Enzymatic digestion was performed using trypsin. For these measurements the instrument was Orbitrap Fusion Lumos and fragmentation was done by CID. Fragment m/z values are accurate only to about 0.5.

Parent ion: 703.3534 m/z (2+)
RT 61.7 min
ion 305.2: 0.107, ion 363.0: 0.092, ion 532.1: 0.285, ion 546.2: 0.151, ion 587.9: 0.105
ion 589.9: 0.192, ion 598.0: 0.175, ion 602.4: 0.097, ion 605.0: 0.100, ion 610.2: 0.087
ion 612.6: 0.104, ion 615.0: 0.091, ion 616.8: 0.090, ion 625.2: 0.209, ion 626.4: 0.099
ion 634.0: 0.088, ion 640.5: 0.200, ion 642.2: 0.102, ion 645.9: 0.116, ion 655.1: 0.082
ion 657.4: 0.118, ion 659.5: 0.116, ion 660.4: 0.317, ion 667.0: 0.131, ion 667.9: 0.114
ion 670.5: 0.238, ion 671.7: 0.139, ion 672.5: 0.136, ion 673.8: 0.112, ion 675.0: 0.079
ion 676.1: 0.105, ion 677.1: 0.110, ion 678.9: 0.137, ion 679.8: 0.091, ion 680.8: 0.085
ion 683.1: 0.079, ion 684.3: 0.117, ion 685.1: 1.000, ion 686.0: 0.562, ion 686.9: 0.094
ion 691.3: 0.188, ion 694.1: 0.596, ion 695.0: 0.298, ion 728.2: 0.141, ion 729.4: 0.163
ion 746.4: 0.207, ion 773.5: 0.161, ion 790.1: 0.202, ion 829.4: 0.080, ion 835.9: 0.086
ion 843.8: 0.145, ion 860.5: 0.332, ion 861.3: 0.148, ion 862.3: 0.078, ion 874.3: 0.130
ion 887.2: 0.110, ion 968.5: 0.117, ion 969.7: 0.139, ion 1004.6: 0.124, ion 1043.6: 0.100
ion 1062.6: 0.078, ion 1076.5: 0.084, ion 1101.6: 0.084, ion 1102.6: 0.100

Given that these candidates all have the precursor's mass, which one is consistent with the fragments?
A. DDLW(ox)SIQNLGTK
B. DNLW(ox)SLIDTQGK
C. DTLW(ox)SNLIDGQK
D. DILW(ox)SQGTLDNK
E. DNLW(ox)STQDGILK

Candidate A, DDLW(ox)SIQNLGTK. b and y ion matches: 12 for A, 3 for B, 5 for C, 3 for D and 4 for E.

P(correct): 0.90
Peak annotations:
| m/z | ion |
|---|---|
| 305.2 | y3 |
| 546.2 | b4 |
| 645.9 | y11²⁺ |
| 660.4 | y6 |
| 694.1 | prec-H2O²⁺ |
| 746.4 | b6 |
| 773.5 | y7 |
| 860.5 | y8 |
| 861.3 | y8 M+1 |
| 1062.6 | y9 |
| 1101.6 | b9 |